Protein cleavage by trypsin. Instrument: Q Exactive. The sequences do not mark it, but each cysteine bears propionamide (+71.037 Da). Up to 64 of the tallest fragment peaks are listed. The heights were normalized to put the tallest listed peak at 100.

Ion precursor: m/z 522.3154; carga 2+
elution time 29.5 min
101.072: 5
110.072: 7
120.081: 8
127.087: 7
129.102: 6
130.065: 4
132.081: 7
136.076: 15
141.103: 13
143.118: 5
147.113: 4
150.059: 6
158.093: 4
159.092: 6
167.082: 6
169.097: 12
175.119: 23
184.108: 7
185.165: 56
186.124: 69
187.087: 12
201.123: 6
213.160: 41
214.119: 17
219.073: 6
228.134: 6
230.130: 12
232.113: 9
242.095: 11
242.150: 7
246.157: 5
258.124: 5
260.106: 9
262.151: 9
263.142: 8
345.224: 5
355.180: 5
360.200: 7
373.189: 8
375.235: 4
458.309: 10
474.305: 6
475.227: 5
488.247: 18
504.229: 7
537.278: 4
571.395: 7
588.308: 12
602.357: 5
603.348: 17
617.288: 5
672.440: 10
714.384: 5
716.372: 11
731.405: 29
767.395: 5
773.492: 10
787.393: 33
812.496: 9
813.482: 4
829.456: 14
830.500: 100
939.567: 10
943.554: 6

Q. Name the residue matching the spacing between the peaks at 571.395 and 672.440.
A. A gap of 101.045 fits threonine (T), residue mass 101.048.

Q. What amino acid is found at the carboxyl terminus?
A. Arginine (R).

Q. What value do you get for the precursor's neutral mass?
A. 1042.616 Da, i.e. (m/z − 1.00728) × 2.

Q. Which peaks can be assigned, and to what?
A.
ion	m/z
y(1)	175.119
y(2)	246.157
y(3)	345.224
y(4)	458.309
y(5)	571.395
y(6)	672.440
y(7)	773.492
b(2)	214.119
y(1)-NH3	158.093
y(8)-H2O	812.496
y(8)-NH3	813.482
a(2)	186.124

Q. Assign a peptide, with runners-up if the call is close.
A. NVGTTLLVAR
Reliability: 99%
Alternative assignments: none

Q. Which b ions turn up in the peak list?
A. b2.